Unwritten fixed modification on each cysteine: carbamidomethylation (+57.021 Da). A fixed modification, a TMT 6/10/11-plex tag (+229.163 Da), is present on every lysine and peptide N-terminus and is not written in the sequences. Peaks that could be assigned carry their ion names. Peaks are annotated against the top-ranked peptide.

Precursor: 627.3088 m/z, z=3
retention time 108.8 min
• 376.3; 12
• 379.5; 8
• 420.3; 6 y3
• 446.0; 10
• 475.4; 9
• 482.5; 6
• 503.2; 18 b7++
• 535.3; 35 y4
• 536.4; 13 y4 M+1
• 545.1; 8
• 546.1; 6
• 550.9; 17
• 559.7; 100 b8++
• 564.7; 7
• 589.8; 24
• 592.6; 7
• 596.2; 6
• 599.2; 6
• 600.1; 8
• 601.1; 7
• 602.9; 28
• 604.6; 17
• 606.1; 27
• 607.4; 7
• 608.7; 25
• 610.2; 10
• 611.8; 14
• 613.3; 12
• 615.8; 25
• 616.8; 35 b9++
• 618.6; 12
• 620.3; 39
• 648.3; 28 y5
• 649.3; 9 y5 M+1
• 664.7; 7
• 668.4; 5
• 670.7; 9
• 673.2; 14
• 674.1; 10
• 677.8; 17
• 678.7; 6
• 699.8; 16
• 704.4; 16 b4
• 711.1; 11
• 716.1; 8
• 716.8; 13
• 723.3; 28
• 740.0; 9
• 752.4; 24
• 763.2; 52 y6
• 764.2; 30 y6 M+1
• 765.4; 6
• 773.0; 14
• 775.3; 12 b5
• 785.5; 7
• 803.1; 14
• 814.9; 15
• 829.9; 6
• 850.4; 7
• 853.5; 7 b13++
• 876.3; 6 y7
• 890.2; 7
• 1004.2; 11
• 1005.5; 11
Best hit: EMLTADNLDIDNMR, probability 99%
Molecular formula: C74[13C]4H131N20[15N]O28S2 | Precursor mass error: +1.5 ppm | Share of listed intensity explained: 37% | Neutral mass: 1878.905 Da

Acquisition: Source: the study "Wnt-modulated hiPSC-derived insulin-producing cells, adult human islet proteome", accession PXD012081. The sample was sourced from Homo sapiens. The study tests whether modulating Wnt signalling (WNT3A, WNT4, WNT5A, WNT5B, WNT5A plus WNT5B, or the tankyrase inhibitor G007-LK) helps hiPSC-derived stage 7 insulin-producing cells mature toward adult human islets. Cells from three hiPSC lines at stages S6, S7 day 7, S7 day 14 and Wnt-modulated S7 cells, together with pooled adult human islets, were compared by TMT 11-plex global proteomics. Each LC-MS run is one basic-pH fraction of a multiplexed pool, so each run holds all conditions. Peptides were produced with trypsin as the protease. Tandem mass spectra were obtained on Orbitrap Fusion by means of CID fragmentation. The fragment scans are low resolution (about ±0.5 m/z).